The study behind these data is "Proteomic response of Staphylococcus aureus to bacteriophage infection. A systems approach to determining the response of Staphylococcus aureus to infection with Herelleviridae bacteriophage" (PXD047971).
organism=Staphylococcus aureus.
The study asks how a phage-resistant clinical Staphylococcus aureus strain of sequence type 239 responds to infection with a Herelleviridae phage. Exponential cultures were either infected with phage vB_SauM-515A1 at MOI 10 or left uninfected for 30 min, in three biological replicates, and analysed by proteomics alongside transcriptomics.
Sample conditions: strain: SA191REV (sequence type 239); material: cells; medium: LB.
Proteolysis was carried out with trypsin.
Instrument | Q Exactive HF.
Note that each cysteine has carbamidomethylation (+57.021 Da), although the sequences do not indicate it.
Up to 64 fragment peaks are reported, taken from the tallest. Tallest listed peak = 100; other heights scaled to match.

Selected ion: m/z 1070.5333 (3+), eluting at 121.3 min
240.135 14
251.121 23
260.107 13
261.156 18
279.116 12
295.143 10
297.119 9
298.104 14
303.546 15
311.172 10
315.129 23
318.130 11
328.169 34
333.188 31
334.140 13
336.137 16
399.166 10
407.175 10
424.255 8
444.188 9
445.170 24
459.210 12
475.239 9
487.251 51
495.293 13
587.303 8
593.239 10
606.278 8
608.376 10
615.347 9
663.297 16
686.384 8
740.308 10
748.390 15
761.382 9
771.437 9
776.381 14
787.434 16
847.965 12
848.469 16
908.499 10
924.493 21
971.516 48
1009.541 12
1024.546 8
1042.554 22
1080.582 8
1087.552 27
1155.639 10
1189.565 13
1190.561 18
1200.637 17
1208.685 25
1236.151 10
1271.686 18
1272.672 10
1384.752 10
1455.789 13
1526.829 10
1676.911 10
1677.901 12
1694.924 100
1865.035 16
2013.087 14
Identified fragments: 261.156 y2 +NK, 487.251 y4 +PE, 615.347 y5 +K, 686.384 y6 +A, 787.434 y7 +T, 924.493 y8 +H, 1087.552 y9 +Y, 1200.637 y10 +I, 1271.686 y11 +A, 1384.752 y12 +L, 1455.789 y13 +A, 1526.829 y14 +A, 1694.924 y16 +PA, 847.965 y16 2+, 1865.035 y18 +GL, 279.116 b2 +FM, 407.175 b3 +Q, 593.239 b5 +GE, 740.308 b6 +F, 1676.911 y16-H2O, 1677.901 y16-NH3, 251.121 a2, 240.135 internal PAA, 260.107 internal MQ, 297.119 internal QGE-H2O, 311.172 internal PAAA, 315.129 internal QGE, 328.169 internal PVM, 334.140 internal GEF, 336.137 internal MFG, 424.255 internal PAAAL, 459.210 internal PVMM, 475.239 internal FPVM, 495.293 internal PAAALA, 606.278 internal PVMMF, 663.297 internal PVMMFG, 848.469 y16 2+ isotope
Sequence: FMQGEFPVMMFGLPAAALAIYHTAKPENK, probability 0.99
Modified residues: none | Formula: C149H225N35O38S3 | Theoretical neutral mass: 3208.5912 Da | Intensity explained: 62% | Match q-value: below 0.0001 | Neutral mass: 3208.578 Da | Residues whose order the peaks leave open: F1-M2, G4-E5, P7-F11, G12-L13, P14-A15, P26-E27, N28-K29